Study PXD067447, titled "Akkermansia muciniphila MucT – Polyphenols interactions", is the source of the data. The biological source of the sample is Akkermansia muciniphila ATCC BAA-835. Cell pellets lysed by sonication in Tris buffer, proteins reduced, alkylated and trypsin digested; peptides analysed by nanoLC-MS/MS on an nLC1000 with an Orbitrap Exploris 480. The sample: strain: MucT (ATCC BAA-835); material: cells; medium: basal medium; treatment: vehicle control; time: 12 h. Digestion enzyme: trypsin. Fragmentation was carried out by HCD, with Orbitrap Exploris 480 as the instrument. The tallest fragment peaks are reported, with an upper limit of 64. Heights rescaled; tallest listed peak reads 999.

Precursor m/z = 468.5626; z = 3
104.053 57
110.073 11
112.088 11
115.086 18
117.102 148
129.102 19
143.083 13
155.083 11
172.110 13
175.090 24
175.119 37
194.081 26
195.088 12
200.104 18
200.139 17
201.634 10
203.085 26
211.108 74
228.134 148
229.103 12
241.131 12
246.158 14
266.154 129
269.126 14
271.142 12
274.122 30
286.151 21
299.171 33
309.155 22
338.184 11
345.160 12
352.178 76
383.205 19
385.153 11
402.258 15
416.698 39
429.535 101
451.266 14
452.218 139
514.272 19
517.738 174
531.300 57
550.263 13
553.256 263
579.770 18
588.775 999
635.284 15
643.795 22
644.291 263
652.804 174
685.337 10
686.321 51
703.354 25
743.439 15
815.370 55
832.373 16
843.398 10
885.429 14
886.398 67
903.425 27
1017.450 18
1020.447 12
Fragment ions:
m/z 175.119: y1
m/z 246.158: y2
m/z 402.258: y3
m/z 201.634: y3^2
m/z 531.300: y4
m/z 266.154: y4^2
m/z 703.354: y6
m/z 352.178: y6^2
m/z 416.698: y7^2
m/z 903.425: y8
m/z 452.218: y8^2
m/z 517.738: y9^2
m/z 553.256: y10^2
m/z 588.775: y11^2
m/z 652.804: y12^2
m/z 228.134: b2
m/z 299.171: b3
m/z 579.770: b11^2
m/z 514.272: y4-NH3
m/z 685.337: y6-H2O
m/z 686.321: y6-NH3
m/z 815.370: y7-NH3
m/z 886.398: y8-NH3
m/z 1017.450: y9-NH3
m/z 643.795: y12-H2O^2
m/z 644.291: y12-NH3^2
m/z 211.108: b2-NH3
m/z 200.139: a2
m/z 115.086: internal AA-CO
m/z 143.083: internal AA
m/z 172.110: internal QA-CO
m/z 175.090: internal AM-CO
m/z 200.104: internal QA
m/z 203.085: internal AM
m/z 271.142: internal QAA
m/z 274.122: internal AAM
m/z 286.151: internal ER
m/z 345.160: internal AAMA
m/z 104.053: immonium M
m/z 112.088: immonium R-NH3
Candidates, best first:
#1 VQAAMAEGDERAR	secure, 99%
Modified residues: none
Molecular formula: C55H94N20O21S
Theoretical neutral mass: 1402.6623 Da
Precursor error: +2.6 ppm
Share of listed intensity explained: 86%
Bonds covered: 11 of 12
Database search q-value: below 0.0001
Protein: ROK family protein (Amuc_0590, B2UPF0)
Organism: Akkermansia muciniphila
Observed mass: 1402.666 Da